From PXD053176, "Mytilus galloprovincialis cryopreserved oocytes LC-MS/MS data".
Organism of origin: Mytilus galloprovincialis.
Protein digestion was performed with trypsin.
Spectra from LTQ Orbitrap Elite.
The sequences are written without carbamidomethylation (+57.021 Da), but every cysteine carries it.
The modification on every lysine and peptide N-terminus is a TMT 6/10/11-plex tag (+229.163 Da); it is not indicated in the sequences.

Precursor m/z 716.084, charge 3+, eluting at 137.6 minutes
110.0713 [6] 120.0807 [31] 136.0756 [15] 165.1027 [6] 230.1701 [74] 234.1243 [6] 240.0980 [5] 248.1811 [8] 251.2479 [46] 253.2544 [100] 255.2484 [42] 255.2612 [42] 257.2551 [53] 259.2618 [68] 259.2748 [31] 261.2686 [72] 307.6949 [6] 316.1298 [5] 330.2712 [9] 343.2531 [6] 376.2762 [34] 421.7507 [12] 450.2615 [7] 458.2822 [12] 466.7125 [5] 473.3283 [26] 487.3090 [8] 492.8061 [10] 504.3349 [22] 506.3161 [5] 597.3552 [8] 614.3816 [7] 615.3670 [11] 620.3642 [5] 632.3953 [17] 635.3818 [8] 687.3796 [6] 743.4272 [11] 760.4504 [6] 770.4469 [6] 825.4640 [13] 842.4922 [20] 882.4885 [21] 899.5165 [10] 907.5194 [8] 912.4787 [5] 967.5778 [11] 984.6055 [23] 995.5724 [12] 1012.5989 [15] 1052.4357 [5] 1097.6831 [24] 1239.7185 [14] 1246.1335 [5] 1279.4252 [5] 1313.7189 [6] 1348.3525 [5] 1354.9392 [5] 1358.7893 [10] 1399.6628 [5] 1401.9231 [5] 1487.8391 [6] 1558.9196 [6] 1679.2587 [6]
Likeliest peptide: IDRLDGIINFQQQK (confidence 99%)
Modified residues: only the fixed ones
Formula: C90[13C]8H162N24[15N]2O27
Backbone bonds with an ion: 11 of 13
Species: Mytilus galloprovincialis
Neutral mass: 2145.230 Da
Residues whose order the peaks leave open: L4-D5, I8-N9
Peak identities: Imm-F (120.0807) | tag ion (230.1701) | b3++ (307.6949) | b1+ (343.2531) | y1+ (376.2762) | b5++ (421.7507) | b6++ (450.2615) | b2+ (458.2822) | y2-NH3+ (487.3090) | y2+ (504.3349) | b3-NH3+ (597.3552) | b3+ (614.3816) | y3-NH3+ (615.3670) | b9++ (620.3642) | y3+ (632.3953) | y4-NH3+ (743.4272) | y4+ (760.4504) | b5-NH3+ (825.4640) | b5+ (842.4922) | b6-NH3+ (882.4885) | b6+ (899.5165) | y5+ (907.5194) | a7+ (984.6055) | b7-NH3+ (995.5724) | b7+ (1012.5989) | b9+ (1239.7185)